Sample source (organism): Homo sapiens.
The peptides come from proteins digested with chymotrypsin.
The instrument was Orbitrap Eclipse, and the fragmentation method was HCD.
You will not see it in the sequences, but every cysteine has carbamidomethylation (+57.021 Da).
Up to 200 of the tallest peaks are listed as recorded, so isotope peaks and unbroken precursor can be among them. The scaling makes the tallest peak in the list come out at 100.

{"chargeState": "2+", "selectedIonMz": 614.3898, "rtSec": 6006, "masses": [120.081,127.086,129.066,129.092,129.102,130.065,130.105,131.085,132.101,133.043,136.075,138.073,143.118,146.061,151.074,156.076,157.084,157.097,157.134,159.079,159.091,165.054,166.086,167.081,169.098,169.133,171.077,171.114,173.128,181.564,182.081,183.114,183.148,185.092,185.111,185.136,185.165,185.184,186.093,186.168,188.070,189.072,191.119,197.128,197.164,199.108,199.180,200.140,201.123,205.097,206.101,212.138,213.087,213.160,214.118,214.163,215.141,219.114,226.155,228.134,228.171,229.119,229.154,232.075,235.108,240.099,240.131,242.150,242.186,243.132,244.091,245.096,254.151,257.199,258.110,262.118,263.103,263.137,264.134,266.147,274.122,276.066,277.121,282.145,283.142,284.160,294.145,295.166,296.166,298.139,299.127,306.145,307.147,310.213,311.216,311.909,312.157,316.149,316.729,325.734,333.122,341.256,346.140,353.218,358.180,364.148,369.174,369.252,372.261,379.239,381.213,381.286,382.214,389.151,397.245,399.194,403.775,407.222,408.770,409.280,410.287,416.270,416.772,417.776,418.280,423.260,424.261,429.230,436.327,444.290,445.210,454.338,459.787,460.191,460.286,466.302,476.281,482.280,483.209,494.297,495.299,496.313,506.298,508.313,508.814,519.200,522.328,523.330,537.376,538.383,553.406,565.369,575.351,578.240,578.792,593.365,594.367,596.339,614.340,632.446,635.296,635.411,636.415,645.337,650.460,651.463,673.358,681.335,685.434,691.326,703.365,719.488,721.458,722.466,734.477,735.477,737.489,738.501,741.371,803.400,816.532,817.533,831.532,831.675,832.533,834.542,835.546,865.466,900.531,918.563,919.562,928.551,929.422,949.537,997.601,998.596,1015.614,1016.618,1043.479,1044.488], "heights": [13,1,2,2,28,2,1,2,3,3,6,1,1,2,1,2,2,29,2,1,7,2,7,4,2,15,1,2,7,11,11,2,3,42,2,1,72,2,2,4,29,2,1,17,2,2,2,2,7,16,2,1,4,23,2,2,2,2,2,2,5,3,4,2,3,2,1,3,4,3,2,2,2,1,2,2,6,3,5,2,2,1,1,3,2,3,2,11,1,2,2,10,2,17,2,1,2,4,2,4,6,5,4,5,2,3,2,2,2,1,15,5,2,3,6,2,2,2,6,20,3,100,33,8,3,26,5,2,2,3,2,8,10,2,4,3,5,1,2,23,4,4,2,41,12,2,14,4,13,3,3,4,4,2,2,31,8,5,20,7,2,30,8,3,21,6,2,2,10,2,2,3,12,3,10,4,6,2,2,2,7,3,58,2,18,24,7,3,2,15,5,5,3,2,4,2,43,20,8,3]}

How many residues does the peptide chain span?
The peptide has 11 residues.

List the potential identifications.
VIPSPVLVKLY
Reliability: almost certain

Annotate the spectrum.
{"182.081": "y1", "295.166": "y2", "423.260": "y3", "522.328": "y4", "635.411": "y5", "734.477": "y6", "831.532": "y7", "416.270": "y7 2+", "918.563": "y8", "459.787": "y8 2+", "1015.614": "y9", "508.313": "y9 2+", "213.160": "b2", "310.213": "b3", "397.245": "b4", "494.297": "b5", "593.365": "b6", "997.601": "y9-H2O", "575.351": "b6-H2O", "185.165": "a2", "369.252": "a4", "466.302": "a5", "565.369": "a6", "157.097": "int PS-CO", "167.081": "int PS-H2O", "169.133": "int PV-CO", "185.092": "int PS", "197.128": "int PV", "228.171": "int VK", "242.186": "int KL", "264.134": "int PSP-H2O", "282.145": "int PSP", "284.160": "int SPV", "341.256": "int LVK", "381.213": "int PSPV", "409.280": "int PVLV", "454.338": "int LVKL", "537.376": "int PVLVK", "650.460": "int PVLVKL", "136.075": "imm(Y)", "186.168": "a2 iso1", "214.163": "b2 iso1", "296.166": "y2 iso1", "311.216": "b3 iso1", "382.214": "int PSPV iso1", "410.287": "int PVLV iso1", "416.772": "y7 2+ iso1", "424.261": "y3 iso1", "460.286": "y8 2+ iso1", "495.299": "b5 iso1", "508.814": "y9 2+ iso1", "523.330": "y4 iso1", "538.383": "int PVLVK iso1", "594.367": "b6 iso1", "636.415": "y5 iso1", "651.463": "int PVLVKL iso1", "735.477": "y6 iso1", "832.533": "y7 iso1", "919.562": "y8 iso1", "998.596": "y9-H2O iso1", "1016.618": "y9 iso1"}

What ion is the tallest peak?
m/z 416.270 is identified as y7 2+, representing the last 7 residues (PVLVKLY), charge 2+.

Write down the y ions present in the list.
y1, y2, y3, y4, y5, y6, y7, y8 and y9.

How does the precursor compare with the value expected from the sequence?
Calc. m/z 614.3892, error +1.0 ppm.